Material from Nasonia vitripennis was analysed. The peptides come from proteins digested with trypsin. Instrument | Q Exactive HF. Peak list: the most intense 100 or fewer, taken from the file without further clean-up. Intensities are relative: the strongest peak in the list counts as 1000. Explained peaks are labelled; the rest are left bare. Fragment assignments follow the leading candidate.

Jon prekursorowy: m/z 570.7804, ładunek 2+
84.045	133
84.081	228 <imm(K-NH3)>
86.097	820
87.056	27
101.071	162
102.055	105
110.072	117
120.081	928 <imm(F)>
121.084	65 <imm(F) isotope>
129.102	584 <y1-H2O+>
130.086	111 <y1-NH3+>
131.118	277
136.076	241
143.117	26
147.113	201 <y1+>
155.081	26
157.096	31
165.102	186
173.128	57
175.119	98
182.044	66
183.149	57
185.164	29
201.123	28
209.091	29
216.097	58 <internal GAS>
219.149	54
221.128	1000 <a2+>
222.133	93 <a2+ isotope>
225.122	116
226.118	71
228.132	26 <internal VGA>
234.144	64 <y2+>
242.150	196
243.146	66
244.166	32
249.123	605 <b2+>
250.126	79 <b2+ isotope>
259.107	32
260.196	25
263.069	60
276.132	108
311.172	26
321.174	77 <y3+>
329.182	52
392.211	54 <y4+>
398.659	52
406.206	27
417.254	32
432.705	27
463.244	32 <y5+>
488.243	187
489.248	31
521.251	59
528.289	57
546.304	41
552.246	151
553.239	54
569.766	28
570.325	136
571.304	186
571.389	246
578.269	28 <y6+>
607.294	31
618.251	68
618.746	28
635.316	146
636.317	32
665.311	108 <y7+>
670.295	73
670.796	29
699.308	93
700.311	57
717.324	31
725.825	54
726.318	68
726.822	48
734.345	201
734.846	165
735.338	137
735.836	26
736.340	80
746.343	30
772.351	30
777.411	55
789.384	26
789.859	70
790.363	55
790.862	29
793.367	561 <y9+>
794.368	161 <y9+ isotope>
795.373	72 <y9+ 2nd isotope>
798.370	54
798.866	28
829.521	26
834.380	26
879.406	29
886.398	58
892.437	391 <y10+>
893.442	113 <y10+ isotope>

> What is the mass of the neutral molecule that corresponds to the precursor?
1139.546 Da; that is (m/z − 1.00728) times 2.

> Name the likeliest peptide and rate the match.
TFVGASDAASSK
Confidence: near certain, 99%
Alternatives: nothing close

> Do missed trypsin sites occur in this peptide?
No missed sites.